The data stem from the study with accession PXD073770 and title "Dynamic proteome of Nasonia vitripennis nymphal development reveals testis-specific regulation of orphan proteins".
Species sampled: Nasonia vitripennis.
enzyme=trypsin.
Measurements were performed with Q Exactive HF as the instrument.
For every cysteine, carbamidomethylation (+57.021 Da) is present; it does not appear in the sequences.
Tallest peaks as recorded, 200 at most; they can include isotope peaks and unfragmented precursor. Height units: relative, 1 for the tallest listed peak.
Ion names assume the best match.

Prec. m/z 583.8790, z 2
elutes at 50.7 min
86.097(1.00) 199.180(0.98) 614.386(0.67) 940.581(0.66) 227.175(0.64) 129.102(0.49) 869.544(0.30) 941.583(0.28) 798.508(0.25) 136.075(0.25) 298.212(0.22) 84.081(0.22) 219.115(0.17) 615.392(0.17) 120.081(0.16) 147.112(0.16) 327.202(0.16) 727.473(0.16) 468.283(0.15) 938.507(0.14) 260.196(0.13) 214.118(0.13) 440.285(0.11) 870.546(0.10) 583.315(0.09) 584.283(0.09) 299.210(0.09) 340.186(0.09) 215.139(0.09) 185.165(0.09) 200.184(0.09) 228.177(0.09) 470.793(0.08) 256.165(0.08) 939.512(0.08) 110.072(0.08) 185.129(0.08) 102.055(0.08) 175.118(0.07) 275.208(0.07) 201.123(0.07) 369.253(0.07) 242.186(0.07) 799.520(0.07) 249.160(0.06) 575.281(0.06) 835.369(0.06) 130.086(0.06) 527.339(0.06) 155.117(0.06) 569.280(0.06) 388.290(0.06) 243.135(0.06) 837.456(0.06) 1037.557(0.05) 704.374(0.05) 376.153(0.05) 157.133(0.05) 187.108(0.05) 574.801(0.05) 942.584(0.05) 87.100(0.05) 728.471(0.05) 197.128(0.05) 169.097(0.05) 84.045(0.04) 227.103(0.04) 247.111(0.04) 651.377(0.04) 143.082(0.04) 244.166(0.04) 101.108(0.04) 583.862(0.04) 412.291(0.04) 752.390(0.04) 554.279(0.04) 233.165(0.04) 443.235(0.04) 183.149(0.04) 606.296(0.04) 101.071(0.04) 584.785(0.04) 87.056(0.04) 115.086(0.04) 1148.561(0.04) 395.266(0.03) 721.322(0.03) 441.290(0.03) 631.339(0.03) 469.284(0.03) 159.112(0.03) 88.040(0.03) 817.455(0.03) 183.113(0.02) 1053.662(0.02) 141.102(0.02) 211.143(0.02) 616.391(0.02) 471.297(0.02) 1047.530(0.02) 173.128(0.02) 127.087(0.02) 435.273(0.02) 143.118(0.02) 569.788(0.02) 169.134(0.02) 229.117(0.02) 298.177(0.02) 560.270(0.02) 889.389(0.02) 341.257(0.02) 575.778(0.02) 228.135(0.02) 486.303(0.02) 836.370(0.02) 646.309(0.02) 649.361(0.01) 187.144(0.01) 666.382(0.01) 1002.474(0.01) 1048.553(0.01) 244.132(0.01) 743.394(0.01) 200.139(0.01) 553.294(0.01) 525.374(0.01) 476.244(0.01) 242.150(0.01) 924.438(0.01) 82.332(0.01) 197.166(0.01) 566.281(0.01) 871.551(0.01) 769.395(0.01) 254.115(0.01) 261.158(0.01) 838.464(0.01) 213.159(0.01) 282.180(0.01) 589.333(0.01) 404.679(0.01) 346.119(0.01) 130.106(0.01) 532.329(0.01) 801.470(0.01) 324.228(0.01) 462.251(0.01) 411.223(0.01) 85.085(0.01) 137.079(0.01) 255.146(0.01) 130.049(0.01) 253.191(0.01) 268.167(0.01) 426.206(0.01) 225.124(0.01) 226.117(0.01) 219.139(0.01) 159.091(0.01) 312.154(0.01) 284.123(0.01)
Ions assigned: 147.11 is y1+ +K, 275.21 is y2+ +K, 388.29 is y3+ +L, 614.39 is y5+ +PE, 727.47 is y6+ +I, 798.51 is y7+ +A, 869.54 is y8+ +A, 435.27 is y8++, 940.58 is y9+ +A, 470.79 is y9++, 1053.66 is y10+ +L, 527.34 is y10++, 227.18 is b2+ +LL, 298.21 is b3+ +A, 369.25 is b4+ +A, 440.29 is b5+ +A, 129.10 is y1-H2O+, 130.09 is y1-NH3+, 199.18 is a2+, 341.26 is a4+, 412.29 is a5+, 115.09 is int. AA-CO, 143.08 is int. AA, 157.13 is int. LA-CO, 183.15 is int. IP-CO, 185.13 is int. LA, 211.14 is int. IP, 214.12 is int. AAA, 215.14 is int. EL-CO, 225.12 is int. EL-H2O, 227.10 is int. PE, 242.19 is int. LK, 243.14 is int. EL, 256.17 is int. LAA, 282.18 is int. AIP, 327.20 is int. LAAA, 340.19 is int. IPE, 411.22 is int. AIPE, 468.28 is int. PELK, 84.05 is E-H2O immonium, 84.08 is K-NH3 immonium, 86.10 is L/I immonium, 101.11 is K immonium, 102.06 is E immonium, 85.09 is K-NH3 immonium isotope, 87.10 is L/I immonium isotope, 130.11 is y1-H2O+ isotope, 200.18 is a2+ isotope, 228.18 is b2+ isotope, 441.29 is b5+ isotope, 469.28 is int. PELK isotope, 471.30 is y9++ isotope, 615.39 is y5+ isotope, 616.39 is y5+ 2nd isotope, 728.47 is y6+ isotope, 870.55 is y8+ isotope, 871.55 is y8+ 2nd isotope, 941.58 is y9+ isotope, 942.58 is y9+ 2nd isotope
Top candidate: LLAAAIPELKK
Posterior probability: 0.99
Monoisotopic mass: 1165.7434 Da | Precursor mass error: +0.0 ppm | Share of listed intensity explained: 70% | Bond coverage: 9 of 10 | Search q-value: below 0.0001 | Organism: Nasonia vitripennis | Residues whose order the peaks leave open: P7-E8
Looks chimeric with: IFAKDELVNDYNGPR (3+), giving 175.12 is y1+, 261.16 is b2+, 443.24 is y4+, 606.30 is y5+, 721.32 is y6+, 835.37 is y7+